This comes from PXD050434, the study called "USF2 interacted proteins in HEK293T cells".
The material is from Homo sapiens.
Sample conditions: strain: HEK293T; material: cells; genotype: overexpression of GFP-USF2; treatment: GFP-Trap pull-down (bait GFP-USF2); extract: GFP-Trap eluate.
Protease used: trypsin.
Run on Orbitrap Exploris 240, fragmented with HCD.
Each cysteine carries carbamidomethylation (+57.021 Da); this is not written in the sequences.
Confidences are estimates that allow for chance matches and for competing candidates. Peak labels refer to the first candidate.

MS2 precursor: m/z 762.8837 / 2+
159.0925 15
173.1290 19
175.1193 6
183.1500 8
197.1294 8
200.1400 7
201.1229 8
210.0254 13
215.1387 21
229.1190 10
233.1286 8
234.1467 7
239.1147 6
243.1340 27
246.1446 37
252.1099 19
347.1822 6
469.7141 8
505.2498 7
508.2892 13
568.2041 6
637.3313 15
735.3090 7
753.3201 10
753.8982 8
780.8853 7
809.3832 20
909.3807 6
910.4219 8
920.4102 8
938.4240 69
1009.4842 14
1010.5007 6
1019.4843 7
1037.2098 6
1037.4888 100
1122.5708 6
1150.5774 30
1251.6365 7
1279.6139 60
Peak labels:
215.14 → int(LE-CO)
229.12 → y2-NH3
243.13 → int(LE)
246.14 → y2
469.71 → b9++
508.29 → b5
637.33 → b6
809.38 → b8
910.42 → a9
920.41 → b9-H2O
938.42 → b9
1019.48 → b10-H2O
1037.49 → b10
1150.58 → b11
1279.61 → b12
ID: SGLLHEGDEVLEIN
Estimated confidence: high, 99%
PTMs: none; Elemental formula: C65H105N17O25; Calculated mass: 1523.7468 Da; Mass error: +4.0 ppm; Explained intensity: 66%; Backbone bonds with an ion: 7 of 13; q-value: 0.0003; Source protein: Protein PALS1 (PALS1, Q8N3R9); Organism: Homo sapiens; Termini: one end was not made by the enzyme